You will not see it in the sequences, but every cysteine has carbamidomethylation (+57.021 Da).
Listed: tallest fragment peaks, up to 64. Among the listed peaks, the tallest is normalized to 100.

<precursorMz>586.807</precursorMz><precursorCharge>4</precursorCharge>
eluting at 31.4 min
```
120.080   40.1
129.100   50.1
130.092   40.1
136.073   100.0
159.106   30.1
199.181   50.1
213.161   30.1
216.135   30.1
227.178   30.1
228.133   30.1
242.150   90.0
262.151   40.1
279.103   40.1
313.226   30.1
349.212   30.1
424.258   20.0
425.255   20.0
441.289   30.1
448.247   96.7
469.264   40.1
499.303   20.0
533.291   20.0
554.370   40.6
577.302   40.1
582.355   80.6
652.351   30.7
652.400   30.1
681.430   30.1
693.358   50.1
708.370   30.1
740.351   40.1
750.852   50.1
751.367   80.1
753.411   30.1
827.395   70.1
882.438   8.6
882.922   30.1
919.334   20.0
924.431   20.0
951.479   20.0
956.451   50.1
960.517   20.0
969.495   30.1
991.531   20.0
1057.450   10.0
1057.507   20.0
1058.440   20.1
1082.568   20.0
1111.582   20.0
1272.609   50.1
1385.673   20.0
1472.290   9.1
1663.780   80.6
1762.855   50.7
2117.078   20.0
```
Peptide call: GAVGALIVYDISKTESYESVSR
Confidence: 99%
Modifications: none | Formula: C103H166N26O36 | Calculated mass: 2343.1958 Da | Share of listed intensity explained: 51% | Bond coverage: 11 of 21 | Neutral mass: 2343.199 Da | Order taken from the database: G1-V3, G4-I7, S12-E15, S19-V20, S21-R22
Marked peaks:
mz,ion
136.073,imm. Y
213.161,int IV
216.135,int SK
228.133,b3
242.150,int GAL
262.151,y2
448.247,y4
554.370,a7
577.302,y5
582.355,b7
681.430,b8
693.358,y12(2+)
740.351,y6
750.852,y13(2+)
827.395,y7
1272.609,y11
1385.673,y12
1663.780,y14
1762.855,y15
2117.078,y19

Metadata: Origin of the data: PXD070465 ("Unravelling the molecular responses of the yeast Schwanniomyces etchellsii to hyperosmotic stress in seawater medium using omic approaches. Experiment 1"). Experimental condition: organism: Schwanniomyces etchellsii; strain: CECT 11406; material: yeast cells. enzyme=trypsin. Acquired on TripleTOF 6600+.